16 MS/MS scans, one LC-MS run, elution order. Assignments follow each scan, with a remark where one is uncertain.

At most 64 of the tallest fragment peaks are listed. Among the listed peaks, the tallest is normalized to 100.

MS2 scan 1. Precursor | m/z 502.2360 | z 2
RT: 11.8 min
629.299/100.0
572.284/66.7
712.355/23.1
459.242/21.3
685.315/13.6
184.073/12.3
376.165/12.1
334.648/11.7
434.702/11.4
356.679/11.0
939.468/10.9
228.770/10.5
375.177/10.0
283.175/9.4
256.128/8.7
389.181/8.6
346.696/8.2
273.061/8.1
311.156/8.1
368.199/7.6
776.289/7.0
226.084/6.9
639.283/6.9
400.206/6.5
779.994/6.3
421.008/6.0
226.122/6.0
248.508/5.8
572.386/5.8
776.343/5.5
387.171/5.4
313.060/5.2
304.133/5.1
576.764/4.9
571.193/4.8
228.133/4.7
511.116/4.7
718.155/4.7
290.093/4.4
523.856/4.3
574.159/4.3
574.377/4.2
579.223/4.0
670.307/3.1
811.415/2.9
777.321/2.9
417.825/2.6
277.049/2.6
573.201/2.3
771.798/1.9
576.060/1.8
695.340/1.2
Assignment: AGVM(+15.99)GP(+15.99)P(+15.99)GNR (confidence 30%)
Fragment assignments:
y6 629.299
y5 572.284
y4 459.242
b4 375.177
b5-CH4SO 368.199
y7 776.343
int(GVM(+15.99)) 304.133
b3 228.133
y8-CH4SO 811.415

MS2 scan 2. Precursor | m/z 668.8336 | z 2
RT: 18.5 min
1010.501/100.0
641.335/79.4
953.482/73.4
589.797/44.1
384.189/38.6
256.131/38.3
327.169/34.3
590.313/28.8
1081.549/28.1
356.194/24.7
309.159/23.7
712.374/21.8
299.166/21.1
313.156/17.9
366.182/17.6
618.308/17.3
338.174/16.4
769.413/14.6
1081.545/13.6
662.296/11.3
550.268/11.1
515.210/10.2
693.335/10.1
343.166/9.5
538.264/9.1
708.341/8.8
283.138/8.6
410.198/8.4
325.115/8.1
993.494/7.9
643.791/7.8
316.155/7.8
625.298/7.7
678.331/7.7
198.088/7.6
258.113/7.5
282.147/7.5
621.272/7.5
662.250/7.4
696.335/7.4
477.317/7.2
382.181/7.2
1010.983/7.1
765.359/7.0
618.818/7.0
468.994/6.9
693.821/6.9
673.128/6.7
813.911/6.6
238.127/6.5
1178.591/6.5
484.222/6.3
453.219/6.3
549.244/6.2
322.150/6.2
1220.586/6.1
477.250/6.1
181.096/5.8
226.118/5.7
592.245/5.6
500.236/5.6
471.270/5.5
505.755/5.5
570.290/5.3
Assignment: unidentified

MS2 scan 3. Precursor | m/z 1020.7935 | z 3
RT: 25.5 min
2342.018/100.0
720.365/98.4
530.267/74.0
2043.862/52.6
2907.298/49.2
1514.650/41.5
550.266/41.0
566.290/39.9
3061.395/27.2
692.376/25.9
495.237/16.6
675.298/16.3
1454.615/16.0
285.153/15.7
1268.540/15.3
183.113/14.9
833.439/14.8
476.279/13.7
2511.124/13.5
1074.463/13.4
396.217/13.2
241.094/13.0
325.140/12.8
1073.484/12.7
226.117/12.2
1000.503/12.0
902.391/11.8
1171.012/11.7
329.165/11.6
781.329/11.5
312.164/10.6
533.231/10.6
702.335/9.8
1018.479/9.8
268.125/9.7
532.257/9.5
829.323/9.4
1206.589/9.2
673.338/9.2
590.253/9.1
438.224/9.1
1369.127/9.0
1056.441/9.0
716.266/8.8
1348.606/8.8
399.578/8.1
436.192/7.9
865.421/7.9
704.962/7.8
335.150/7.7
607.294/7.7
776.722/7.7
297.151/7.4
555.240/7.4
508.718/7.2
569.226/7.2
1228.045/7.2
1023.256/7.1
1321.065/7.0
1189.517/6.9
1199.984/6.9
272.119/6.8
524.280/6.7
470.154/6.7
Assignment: GPP(+15.99)GPQGLP(+15.99)GQP(+15.99)GTAGEP(+15.99)GRDGNP(+15.99)GSDGQP(+15.99)GR (confidence 35%)
Fragment assignments:
b8 720.365
y5 530.267
y15 1514.650
b6 550.266
int(P(+15.99)GPQGL) 566.290
y26 2511.124
b11-H2O 1000.503
y9 902.391
y24++ 1171.012
b6-NH3 533.231
b11 1018.479
b3 268.125
b6-H2O 532.257
b7-NH3 590.253
y11-NH3 1056.441
b7 607.294
y10++ 508.718

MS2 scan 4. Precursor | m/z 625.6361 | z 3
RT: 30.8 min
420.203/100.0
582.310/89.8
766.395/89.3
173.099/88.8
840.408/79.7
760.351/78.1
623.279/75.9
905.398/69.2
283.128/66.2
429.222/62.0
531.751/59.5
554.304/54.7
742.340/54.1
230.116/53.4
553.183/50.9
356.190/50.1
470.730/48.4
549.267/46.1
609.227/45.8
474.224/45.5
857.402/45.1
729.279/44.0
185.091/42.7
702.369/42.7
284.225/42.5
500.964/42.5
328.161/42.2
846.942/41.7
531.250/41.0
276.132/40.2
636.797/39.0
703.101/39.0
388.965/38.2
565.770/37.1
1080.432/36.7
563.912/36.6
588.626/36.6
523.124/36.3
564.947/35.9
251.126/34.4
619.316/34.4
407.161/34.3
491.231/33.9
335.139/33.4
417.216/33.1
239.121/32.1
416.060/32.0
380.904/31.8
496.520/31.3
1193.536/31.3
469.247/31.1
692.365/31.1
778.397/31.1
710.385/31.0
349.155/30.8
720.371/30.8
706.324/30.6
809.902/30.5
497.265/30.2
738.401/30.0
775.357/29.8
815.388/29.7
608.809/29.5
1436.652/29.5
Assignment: GPP(+15.99)GPQGLP(+15.99)GQPGTAGEP(+15.99)GR (confidence 30%)
Fragment assignments:
y9-H2O++ 420.203
y3++ 173.099
y8 760.351
y8-H2O 742.340
y4 474.224
y9 857.402
b8-H2O 702.369
y3-NH3 328.161
y5 531.250
a8 692.365
b8 720.371
b9-H2O 815.388
y15-NH3 1436.652

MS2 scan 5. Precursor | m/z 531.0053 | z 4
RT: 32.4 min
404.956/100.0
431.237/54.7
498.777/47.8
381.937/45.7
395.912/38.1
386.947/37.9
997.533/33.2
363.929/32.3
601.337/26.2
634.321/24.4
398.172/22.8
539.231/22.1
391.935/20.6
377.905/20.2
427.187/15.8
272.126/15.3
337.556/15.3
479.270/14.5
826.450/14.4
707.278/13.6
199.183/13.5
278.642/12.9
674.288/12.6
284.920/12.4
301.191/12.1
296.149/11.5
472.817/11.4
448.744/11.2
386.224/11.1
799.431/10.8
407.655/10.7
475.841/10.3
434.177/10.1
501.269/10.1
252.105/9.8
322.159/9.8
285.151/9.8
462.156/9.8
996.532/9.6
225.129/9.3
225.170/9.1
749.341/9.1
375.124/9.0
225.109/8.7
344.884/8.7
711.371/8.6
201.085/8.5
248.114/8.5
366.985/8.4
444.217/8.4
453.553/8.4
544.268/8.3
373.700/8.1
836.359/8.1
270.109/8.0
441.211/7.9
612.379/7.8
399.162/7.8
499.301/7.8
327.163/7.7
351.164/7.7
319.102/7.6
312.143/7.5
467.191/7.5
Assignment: GSPGADGPAGSP(+15.99)GTP(+15.99)GPQGIAGQR (confidence 35%)
Fragment assignments:
y4 431.237
y6 601.337
y13++ 634.321
y8 826.450
y10 996.532
b11-H2O 836.359
b6-H2O 467.191

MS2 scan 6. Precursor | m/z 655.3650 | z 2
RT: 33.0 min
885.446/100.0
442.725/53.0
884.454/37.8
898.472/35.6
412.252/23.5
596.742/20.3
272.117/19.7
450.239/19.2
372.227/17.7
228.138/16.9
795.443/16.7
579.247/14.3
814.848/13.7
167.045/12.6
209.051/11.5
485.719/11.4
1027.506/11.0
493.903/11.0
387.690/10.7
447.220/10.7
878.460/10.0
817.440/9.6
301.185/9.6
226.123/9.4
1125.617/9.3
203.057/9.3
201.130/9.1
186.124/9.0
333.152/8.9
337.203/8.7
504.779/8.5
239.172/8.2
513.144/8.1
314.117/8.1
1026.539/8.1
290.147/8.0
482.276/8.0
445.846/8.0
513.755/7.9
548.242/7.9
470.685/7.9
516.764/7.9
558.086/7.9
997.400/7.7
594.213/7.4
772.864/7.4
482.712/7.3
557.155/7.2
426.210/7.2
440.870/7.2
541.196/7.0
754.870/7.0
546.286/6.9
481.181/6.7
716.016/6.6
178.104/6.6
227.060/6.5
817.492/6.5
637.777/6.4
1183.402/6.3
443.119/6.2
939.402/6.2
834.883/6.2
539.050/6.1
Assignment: IAVQP(+15.99)GTLGPQGR (confidence 35%)
Fragment assignments:
y9 898.472
b4 412.252
y11 1125.617
y10 1026.539

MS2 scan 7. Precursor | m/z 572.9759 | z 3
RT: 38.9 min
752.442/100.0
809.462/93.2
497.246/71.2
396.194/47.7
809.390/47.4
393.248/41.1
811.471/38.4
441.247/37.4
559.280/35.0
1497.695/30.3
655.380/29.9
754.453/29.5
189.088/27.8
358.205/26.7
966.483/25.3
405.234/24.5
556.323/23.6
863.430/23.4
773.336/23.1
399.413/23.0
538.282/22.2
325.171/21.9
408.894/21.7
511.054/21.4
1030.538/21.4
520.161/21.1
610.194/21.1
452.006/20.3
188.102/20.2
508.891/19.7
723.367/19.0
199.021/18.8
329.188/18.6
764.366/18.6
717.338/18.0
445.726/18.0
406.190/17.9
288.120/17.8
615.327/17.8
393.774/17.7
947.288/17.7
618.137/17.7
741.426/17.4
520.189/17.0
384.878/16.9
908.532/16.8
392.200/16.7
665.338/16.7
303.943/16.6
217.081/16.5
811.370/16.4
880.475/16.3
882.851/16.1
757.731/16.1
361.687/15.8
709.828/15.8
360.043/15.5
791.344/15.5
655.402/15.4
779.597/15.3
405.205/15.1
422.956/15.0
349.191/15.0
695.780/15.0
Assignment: RGEPGPAGSVGPVGAVGPR (confidence 99%)
Source protein: Collagen alpha-2(I) chain (Col1a2, Q01149)
Fragment assignments:
y8 752.442
y9 809.462
b5 497.246
b9-H2O++ 396.194
b9 809.390
y7 655.380
y9++ 405.234
y6 556.323
b17++ 723.367
y3 329.188
b10-H2O++ 445.726
y10 908.532
b7 665.338
b8++ 361.687
b9++ 405.205

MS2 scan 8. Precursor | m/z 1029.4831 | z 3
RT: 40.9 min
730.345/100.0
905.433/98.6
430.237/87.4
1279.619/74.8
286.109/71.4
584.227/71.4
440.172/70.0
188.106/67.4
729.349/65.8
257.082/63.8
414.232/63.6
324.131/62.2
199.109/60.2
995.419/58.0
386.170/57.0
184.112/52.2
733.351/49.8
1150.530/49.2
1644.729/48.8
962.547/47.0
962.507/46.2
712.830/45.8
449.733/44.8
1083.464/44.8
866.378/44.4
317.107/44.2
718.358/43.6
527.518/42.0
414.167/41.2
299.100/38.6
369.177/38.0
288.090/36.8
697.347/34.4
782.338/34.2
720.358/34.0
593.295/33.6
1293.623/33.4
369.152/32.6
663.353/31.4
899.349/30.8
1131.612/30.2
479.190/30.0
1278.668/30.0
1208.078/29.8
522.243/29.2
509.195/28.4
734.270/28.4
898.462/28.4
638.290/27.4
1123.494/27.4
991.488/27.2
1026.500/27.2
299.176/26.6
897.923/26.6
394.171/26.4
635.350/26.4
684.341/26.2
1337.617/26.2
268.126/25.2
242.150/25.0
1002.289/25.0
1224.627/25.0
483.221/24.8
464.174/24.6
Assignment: no reliable match

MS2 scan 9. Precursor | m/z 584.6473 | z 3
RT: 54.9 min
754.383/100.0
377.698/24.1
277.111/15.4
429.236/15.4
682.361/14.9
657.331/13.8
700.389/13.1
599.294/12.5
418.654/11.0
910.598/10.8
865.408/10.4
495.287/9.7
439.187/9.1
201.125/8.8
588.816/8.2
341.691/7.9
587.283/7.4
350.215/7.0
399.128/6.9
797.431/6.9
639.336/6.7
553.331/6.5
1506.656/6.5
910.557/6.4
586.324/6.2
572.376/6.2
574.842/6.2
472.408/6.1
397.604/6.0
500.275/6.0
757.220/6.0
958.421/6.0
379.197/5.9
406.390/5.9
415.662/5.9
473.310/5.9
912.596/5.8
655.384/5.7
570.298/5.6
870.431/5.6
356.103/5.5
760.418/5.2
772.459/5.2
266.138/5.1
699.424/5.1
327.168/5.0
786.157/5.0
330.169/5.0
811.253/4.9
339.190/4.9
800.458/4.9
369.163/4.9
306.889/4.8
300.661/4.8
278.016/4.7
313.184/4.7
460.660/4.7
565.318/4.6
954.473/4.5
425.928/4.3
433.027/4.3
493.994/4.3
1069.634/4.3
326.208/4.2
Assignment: ISAVSLEVAQPGPSSGPR (confidence 90%)
Source protein: Basement membrane-specific heparan sulfate proteoglycan core protein (Hspg2, E9PZ16)
Fragment assignments:
y8 754.383
y8++ 377.698
int(VSLE) 429.236
y14-H2O++ 682.361
y7 657.331
b7 700.389
y9-NH3 865.408
b2 201.125
y13-NH3++ 639.336
b6-H2O 553.331
int(SLE) 330.169
y6++ 300.661

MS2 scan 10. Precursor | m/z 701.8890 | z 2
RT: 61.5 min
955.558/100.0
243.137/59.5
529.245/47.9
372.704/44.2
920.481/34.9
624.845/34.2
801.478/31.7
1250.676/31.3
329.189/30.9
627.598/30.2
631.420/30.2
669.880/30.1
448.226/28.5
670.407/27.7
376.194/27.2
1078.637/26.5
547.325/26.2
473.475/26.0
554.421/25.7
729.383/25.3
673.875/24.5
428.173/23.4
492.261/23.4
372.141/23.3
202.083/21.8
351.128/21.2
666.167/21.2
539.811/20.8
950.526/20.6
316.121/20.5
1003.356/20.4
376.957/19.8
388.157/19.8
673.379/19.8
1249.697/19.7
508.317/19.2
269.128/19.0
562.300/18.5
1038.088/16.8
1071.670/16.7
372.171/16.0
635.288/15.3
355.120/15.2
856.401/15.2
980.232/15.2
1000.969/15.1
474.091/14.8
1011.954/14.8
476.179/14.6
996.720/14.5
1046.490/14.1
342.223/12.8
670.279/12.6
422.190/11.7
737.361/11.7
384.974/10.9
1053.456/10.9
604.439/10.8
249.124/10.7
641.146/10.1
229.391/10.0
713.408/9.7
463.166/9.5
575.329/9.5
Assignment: unassigned

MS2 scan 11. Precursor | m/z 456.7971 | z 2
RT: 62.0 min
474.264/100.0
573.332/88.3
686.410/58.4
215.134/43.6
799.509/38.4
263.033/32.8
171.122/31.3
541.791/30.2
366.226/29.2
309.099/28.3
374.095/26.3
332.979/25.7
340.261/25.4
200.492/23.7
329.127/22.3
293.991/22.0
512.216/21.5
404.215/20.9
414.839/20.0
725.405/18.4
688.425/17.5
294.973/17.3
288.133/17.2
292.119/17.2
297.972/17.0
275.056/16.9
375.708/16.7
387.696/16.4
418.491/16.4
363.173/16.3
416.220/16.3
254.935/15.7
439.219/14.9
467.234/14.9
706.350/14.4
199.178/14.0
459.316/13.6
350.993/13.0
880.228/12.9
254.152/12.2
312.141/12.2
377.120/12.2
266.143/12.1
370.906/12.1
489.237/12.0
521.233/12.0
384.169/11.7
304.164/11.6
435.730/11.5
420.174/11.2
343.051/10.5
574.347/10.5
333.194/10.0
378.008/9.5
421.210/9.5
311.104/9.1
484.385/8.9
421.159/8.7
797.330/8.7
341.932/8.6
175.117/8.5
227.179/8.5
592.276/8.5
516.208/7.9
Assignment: LILVGLER (confidence 99%)
Source protein: Collagen alpha-3(VI) chain (Col6a3, E9PWQ3)
Fragment assignments:
y4 474.264
y5 573.332
y6 686.410
y7 799.509
b3 340.261
a2 199.178
y2 304.164
y1 175.117
b2 227.179

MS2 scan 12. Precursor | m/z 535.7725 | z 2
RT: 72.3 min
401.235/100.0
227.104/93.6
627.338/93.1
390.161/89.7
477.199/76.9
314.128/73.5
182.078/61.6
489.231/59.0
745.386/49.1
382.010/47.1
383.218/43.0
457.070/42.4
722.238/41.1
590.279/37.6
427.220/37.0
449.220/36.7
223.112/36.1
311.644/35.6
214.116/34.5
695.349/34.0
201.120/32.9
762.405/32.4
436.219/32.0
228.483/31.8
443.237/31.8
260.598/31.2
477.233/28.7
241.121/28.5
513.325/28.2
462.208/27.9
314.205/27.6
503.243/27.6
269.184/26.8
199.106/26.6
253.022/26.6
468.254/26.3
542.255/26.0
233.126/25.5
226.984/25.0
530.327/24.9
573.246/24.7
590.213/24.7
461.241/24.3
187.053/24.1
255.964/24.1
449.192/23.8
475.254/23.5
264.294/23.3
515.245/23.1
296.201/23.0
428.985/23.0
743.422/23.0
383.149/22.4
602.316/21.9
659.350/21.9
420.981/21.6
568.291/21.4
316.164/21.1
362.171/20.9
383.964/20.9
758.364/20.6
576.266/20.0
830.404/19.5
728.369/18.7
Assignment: ISLSPEYVY (confidence 98%)
Source protein: Collagen alpha-3(VI) chain (Col6a3, E9PWQ3)
Fragment assignments:
b4 401.235
b6 627.338
y1 182.078
b4-H2O 383.218
b2 201.120
b3 314.205
y4 573.246

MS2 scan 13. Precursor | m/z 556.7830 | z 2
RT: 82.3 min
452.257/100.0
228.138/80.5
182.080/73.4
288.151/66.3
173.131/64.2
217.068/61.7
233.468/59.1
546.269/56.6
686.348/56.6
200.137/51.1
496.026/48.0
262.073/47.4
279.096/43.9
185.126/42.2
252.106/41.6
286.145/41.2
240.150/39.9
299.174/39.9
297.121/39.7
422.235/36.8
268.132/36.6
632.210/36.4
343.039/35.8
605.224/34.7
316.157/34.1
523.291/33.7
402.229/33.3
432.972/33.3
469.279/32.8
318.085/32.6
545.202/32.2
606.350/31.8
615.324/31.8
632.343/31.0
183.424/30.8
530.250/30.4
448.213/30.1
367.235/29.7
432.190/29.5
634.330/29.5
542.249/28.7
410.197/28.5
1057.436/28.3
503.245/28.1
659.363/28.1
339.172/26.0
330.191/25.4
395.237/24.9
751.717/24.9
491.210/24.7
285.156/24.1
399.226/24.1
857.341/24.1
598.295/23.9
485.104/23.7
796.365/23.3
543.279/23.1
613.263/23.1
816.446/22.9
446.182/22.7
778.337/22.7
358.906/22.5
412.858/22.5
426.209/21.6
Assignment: ALNLGYALDY (confidence 99%)
Source protein: Collagen alpha-3(VI) chain (Col6a3, E9PWQ3)
Fragment assignments:
b5-NH3 452.257
y1 182.080
b7-NH3 686.348
y2-H2O 279.096
b2 185.126
b3 299.174
b5 469.279
b6-NH3 615.324
b6 632.343
y3 410.197
b4-NH3 395.237
int(NLG) 285.156
b8 816.446

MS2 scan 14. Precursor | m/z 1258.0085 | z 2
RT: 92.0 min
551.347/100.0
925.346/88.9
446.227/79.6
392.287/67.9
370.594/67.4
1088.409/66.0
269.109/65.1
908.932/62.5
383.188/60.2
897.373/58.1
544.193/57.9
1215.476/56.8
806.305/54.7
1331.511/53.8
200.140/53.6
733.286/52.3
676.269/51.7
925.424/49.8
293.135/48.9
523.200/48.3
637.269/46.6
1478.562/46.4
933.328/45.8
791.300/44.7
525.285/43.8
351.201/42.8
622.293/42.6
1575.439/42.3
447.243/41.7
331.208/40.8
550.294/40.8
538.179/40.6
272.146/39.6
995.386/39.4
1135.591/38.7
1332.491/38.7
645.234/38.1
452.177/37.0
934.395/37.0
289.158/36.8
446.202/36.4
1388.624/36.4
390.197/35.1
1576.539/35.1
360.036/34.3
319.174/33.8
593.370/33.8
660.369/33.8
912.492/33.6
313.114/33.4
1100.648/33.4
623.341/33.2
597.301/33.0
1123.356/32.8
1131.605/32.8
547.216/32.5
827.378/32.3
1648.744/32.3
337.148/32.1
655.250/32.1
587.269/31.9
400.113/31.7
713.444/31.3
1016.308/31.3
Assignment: AYFIGGDAGDAFDGYDFGDDPSDK (confidence 60%)
Fragment assignments:
y4 446.227
y11 1215.476
y7 733.286
y6 676.269
y9 995.386

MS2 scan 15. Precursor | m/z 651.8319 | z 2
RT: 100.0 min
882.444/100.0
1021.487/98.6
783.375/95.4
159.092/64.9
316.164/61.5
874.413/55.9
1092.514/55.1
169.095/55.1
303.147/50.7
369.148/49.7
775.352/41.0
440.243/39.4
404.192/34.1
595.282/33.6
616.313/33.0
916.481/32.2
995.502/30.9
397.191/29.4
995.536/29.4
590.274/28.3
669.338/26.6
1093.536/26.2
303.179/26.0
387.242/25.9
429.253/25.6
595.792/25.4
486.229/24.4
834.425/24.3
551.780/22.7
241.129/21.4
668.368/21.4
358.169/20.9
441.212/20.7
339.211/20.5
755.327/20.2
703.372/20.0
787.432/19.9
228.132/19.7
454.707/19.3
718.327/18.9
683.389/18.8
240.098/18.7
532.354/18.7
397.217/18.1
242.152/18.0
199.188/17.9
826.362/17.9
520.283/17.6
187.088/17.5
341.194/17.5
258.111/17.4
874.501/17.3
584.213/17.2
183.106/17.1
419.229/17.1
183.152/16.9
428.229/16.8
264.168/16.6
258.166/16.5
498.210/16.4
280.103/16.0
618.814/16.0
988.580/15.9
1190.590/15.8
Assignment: LPAFVGQWTHF (confidence 99%)
Source protein: Collagen alpha-1(XVIII) chain (Col18a1, P39061)
Fragment assignments:
b8-NH3 882.444
y8 1021.487
W immonium 159.092
int(PAF) 316.164
y7 874.413
y9 1092.514
y2 303.147
y6 775.352
y3 404.192
y10++ 595.282
y4 590.274
b4 429.253
y5 718.327
a2 183.152
b3-H2O 264.168

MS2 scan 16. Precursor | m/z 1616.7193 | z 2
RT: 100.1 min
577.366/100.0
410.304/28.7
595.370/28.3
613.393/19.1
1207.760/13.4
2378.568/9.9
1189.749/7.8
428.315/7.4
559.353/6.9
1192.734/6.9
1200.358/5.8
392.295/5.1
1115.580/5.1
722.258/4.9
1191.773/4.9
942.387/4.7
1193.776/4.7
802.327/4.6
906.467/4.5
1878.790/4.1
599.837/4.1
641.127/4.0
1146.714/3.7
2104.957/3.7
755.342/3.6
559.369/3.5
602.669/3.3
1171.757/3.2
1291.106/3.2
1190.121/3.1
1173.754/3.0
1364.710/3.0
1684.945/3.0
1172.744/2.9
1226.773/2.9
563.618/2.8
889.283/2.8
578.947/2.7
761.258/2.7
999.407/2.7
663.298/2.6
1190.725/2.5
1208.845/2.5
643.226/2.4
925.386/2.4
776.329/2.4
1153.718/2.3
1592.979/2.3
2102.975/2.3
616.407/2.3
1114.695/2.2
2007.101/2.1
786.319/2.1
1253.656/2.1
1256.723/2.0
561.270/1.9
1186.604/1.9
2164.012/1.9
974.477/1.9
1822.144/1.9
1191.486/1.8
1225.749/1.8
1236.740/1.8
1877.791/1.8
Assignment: NDYSYWLSTPEPMPMSM(+15.99)APISGDNIRPF (confidence 20%); alternatively NDYSYWLSTPEPM(+15.99)PMSMAPISGDNIRPF (confidence 10%); alternatively NDYSYWLSTPEPMPM(+15.99)SMAPISGDNIRPF (confidence 10%)
Same sequence; the site is what is uncertain.
Fragment assignments for the first candidate:
b7 942.387
b5 643.226
y11 1186.604

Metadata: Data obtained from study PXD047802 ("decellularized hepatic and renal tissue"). The origin of the sample is Mus musculus. Proteins were proteolysed with trypsin. The measurements were made on impact II.